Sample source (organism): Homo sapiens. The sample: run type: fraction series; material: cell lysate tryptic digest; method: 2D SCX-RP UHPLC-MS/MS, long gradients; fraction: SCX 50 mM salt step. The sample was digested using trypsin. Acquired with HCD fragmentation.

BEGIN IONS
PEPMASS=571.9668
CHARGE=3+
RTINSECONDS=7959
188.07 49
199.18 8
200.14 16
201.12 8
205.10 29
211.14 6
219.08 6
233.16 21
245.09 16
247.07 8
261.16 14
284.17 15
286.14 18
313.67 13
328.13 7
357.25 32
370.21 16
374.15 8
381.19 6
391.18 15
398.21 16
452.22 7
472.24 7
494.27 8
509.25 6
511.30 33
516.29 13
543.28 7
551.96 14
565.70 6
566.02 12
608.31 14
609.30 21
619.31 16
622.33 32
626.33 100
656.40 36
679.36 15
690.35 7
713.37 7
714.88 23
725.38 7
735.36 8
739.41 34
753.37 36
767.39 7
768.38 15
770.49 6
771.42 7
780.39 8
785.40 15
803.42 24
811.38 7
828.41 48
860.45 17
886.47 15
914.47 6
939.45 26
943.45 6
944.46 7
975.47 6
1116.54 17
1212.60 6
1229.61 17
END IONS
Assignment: (carb)-EIAKLDDFLDLNHK
Confidence: 99%
Other candidates: none found
Modifications: carbamylation on the N-terminus
Chemical formula: C76H120N20O25
Precursor error: +3.0 ppm
Bond coverage: 12 of 13
Neutral mass: 1712.879 Da
Labelled peaks: 626.33 -> y5, 828.41 -> b7, 739.41 -> y6, 511.30 -> y4, 714.88 -> y12²⁺, 233.16 -> internal FL-CO, 609.30 -> y5-NH3, 286.14 -> b2, 1116.54 -> y9, 1229.61 -> y10, 200.14 -> internal AK, 370.21 -> y6²⁺, 398.21 -> y3, 679.36 -> y11²⁺, 886.47 -> y7, 284.17 -> y2, 261.16 -> internal FL, 608.31 -> y5-H2O, 313.67 -> y5²⁺, 494.27 -> y4-NH3, 811.38 -> b7-NH3, 472.24 -> internal KLDD, 713.37 -> b6, 771.42 -> y13²⁺, 1212.60 -> y10-NH3, 975.47 -> b8, 381.19 -> y3-NH3